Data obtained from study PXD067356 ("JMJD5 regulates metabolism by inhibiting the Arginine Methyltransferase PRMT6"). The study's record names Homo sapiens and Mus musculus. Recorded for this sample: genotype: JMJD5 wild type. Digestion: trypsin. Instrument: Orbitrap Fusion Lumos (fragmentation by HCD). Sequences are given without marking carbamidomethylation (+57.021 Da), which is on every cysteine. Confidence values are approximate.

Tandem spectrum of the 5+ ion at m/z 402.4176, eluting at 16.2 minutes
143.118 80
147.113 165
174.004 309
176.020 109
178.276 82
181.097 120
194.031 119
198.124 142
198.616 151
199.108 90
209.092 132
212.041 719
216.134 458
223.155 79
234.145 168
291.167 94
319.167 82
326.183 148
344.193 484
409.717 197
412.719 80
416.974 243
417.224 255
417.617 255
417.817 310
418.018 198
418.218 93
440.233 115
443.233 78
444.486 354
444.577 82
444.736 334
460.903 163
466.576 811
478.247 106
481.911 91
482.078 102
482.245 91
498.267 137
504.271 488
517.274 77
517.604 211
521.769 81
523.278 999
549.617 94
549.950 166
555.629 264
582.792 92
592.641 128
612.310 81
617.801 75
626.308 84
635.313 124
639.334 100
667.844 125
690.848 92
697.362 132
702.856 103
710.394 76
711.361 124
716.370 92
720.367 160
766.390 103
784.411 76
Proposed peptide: SKQPGLARSQHNRWAGSK [very strong, 99%]
Mods: none; Molecular formula: C85H138N32O25; Theoretical neutral mass: 2007.0511 Da; Precursor error: +0.3 ppm; Share of listed intensity explained: 42%; Bond coverage: 10 of 17; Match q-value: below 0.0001; Precursor neutral mass: 2007.052 Da
Peak identities:
147.113 → y1
198.124 → b2-H2O
199.108 → b2-NH3
216.134 → b2
234.145 → y2
291.167 → y3
319.167 → y8^3
326.183 → b3-H2O
344.193 → b3
409.717 → y7^2
443.233 → internal ARSQ
466.576 → y12^3
478.247 → y8^2
498.267 → b5
504.271 → y13^3
523.278 → y14^3
555.629 → y15^3
690.848 → y12-NH3^2
784.411 → y14^2